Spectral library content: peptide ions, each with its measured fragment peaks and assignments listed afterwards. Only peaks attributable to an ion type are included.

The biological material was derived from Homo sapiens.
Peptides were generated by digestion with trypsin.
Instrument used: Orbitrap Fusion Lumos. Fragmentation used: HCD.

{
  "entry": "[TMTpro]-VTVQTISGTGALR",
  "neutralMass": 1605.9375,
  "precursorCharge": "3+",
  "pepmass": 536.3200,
  "ms2": {"175.119": [8, "y1"],"271.176": [3, "y2-NH3"],"305.214": [5, "tag ion"],"404.283": [16, "b1"],"416.261": [8, "y4"],"487.320": [17, "b2-H2O"],"505.331": [41, "b2"],"517.309": [6, "y5"],"574.330": [32, "y6"],"576.405": [6, "a3"],"586.389": [10, "b3-H2O"],"604.399": [43, "b3"],"643.351": [9, "y7-H2O"],"661.362": [100, "y7"],"732.458": [22, "b4"],"774.446": [20, "y8"],"815.494": [21, "b5-H2O"],"833.505": [16, "b5"],"875.493": [24, "y9"],"1003.551": [3, "y10"]}
}
Match confidence: 0.99

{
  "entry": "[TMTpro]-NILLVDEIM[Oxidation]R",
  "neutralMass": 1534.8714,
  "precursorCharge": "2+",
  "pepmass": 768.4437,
  "ms2": {"175.119": [4, "y1"],"305.214": [2, "tag ion"],"371.240": [2, "y3-CH4SO"],"419.258": [5, "b1"],"500.283": [11, "y4-CH4SO"],"504.347": [2, "a2"],"532.342": [5, "b2"],"564.281": [4, "y4"],"645.426": [7, "b3"],"714.377": [2, "y6-CH4SO"],"736.444": [100, "precursor-CH4SO^2+"],"758.510": [6, "b4"],"759.438": [1, "precursor-H2O^2+"],"827.462": [3, "y7-CH4SO"],"857.579": [4, "b5"],"940.545": [4, "y8-CH4SO"],"972.605": [7, "b6"],"1053.630": [3, "y9-CH4SO"],"1101.647": [5, "b7"],"1186.735": [3, "a8"],"1214.731": [2, "b8"]}
}
Match confidence: 0.99